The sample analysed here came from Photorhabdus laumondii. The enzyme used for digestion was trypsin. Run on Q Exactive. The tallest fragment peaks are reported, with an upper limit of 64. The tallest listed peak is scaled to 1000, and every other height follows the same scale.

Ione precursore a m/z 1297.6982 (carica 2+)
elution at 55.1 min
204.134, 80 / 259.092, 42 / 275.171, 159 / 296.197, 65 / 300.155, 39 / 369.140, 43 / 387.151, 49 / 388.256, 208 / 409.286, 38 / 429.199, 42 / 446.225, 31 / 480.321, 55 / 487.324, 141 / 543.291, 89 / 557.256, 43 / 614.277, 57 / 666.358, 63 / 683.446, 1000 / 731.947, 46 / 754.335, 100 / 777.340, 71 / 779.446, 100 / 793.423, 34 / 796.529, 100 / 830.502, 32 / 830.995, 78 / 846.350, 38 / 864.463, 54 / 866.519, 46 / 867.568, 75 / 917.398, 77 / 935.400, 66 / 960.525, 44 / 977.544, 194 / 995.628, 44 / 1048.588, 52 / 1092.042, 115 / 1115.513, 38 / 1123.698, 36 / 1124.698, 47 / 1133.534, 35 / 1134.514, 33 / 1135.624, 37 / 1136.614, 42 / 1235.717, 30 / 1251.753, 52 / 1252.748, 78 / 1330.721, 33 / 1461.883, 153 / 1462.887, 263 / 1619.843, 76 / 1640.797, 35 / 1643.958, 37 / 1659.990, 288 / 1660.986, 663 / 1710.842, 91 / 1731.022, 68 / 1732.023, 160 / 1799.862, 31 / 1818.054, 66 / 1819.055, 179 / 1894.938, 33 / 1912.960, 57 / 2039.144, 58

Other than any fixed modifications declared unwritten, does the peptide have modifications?
The answer is no.

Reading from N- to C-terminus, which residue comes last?
Lysine, written K.

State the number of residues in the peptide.
25 amino acid residues.

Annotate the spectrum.
204.13 y2+ +GK | 275.17 y3+ +A | 388.26 y4+ +L | 487.32 y5+ +V | 683.45 y7+ +PV | 796.53 y8+ +I | 867.57 y9+ +A | 995.63 y10+ +Q | 1251.75 y12+ +QQ | 1461.88 y14+ +PI | 1659.99 y16+ +PT | 830.50 y16++ | 1731.02 y17+ +A | 1818.05 y18+ +S | 300.16 b3+ +AVE | 429.20 b4+ +E | 557.26 b5+ +Q | 614.28 b6+ +G | 777.34 b7+ +Y | 917.40 b9-H2O+ | 1115.51 b11-H2O+ | 1894.94 b18-NH3+ | 259.09 int EE | 296.20 int PVV | 369.14 int EEQ-H2O | 387.15 int EEQ | 409.29 int IPVV | 480.32 int PVVLA | 666.36 int PIQQQA | 1252.75 y12+ 13C | 1462.89 y14+ 13C

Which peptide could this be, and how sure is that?
AVEEQGYSAPTPIQQQAIPVVLAGK (prob. 99%)

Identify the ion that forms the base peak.
The peak at m/z 683.446 belongs to y7+, i.e. the last 7 residues (PVVLAGK), charge 1+.

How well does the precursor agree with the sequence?
The error is +2.6 ppm, given a calculated m/z of 1297.6949.